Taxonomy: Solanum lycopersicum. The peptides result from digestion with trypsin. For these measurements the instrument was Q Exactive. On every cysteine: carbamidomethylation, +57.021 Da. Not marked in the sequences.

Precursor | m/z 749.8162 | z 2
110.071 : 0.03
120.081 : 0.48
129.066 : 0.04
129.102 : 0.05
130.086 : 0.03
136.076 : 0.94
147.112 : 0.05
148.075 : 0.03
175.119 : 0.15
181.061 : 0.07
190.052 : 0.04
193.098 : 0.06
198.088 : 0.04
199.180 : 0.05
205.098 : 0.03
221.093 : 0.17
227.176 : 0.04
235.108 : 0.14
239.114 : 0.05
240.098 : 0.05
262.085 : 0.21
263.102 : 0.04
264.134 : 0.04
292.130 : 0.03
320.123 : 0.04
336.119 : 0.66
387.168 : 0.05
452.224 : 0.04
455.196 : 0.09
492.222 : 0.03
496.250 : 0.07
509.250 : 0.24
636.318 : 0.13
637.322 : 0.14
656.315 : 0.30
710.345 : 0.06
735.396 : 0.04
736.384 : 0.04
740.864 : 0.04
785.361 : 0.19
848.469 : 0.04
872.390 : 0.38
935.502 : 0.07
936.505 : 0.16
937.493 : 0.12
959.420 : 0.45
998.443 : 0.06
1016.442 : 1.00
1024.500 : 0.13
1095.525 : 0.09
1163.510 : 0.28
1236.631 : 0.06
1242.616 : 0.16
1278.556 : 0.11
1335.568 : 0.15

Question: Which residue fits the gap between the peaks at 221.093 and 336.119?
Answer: Subtraction gives 115.026, which matches the residue mass of aspartate (D) (115.027).

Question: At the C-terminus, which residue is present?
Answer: Arginine, R.

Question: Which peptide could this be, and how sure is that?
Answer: YGDFGSSEFGGGYR
Est. probability: 99%
Competing matches: n/a

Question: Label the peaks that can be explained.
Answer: 175.119 [y1]; 452.224 [y4]; 509.250 [y5]; 656.315 [y6]; 785.361 [y7]; 872.390 [y8]; 959.420 [y9]; 1016.442 [y10]; 1163.510 [y11]; 1278.556 [y12]; 1335.568 [y13]; 221.093 [b2]; 336.119 [b3]; 492.222 [y5-NH3]; 998.443 [y10-H2O]; 193.098 [a2]; 205.098 [int(FG)]; 235.108 [int(DF-CO)]; 263.102 [int(DF)]; 292.130 [int(FGS)]; 320.123 [int(GDF)]; 120.081 [F immonium]; 136.076 [Y immonium]